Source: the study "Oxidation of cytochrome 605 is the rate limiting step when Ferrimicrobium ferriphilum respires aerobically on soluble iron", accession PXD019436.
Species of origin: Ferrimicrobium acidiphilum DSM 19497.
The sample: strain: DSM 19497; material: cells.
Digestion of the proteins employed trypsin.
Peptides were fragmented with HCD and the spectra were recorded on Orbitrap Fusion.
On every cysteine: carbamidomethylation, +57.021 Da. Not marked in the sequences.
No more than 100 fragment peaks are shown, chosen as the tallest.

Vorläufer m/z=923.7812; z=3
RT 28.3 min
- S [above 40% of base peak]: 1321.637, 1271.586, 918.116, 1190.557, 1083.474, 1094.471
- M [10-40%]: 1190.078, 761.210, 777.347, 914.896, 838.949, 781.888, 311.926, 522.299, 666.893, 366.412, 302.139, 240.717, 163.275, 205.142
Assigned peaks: 777.35: y8, 781.89: b15++, 918.12: precursor-NH3+++, 1094.47: y11, 1271.59: y25++
Peptide matches: {"KVYTLTDAGRGEAEALTSESQSDAGGR": 0.60}